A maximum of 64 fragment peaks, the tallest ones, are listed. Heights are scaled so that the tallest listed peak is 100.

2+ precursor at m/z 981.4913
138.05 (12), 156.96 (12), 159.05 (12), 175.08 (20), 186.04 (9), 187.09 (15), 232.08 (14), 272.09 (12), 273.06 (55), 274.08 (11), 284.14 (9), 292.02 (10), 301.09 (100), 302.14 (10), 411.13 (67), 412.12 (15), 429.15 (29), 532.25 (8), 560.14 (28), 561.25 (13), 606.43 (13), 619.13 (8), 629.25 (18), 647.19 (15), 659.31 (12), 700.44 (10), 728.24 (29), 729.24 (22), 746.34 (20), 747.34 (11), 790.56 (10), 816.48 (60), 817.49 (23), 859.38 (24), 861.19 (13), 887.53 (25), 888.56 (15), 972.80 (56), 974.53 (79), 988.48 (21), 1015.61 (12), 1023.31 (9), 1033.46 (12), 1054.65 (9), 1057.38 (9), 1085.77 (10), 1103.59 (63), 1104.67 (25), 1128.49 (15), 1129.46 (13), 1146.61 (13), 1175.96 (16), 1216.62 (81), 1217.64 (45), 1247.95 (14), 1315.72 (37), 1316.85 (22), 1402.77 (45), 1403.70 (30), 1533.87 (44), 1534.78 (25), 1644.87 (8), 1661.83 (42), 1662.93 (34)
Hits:
  HYQMSVLESAPISSTVGR - 99%
Modified residues: none
Calculated mass: 1960.9677 Da
Precursor error: +0.2 ppm
Matched intensity: 82%
Bond coverage: 12 of 17
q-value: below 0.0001
Protein match: Cadherin-20 (Cdh20, Q9Z0M3)
Organism: Mus musculus
Precursor neutral mass: 1960.968 Da
Residues the ladder does not order: H1-Y2, P11-I12, S13-V16
Fragment assignments: y1 +R (175.08), y2 +G (232.08), y6 (606.43), y8 +PI (816.48), y9 +A (887.53), y10 +S (974.53), y11 +E (1103.59), y12 +L (1216.62), y13 +V (1315.72), y14 +S (1402.77), y15 +M (1533.87), y16 +Q (1661.83), b2 +HY (301.09), b3 +Q (429.15), b4 +M (560.14), b5 +S (647.19), b6 +V (746.34), b7 +L (859.38), b8 +E (988.48), b10 +SA (1146.61), y16-NH3 (1644.87), b2-NH3 (284.14), b3-H2O (411.13), b5-H2O (629.25), b6-H2O (728.24), b9-H2O (1057.38), b10-H2O (1128.49), a2 (273.06), a4 (532.25), a5 (619.13), prec-H2O²⁺ (972.80), b4+i (561.25), b6+i (747.34), y8+i (817.49), y9+i (888.56), y11+i (1104.67), y12+i (1217.64), y13+i (1316.85), y14+i (1403.70), y15+i (1534.78), y16+i (1662.93)

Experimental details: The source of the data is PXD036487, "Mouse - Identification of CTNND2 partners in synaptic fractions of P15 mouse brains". Organism: Mus musculus. The sample: strain: Swiss; material: brain synaptic membrane fraction; time: postnatal day 15. Digestion enzyme: trypsin. Acquisition: HCD on Orbitrap Fusion. Expect fragment mass errors of up to 0.5 m/z.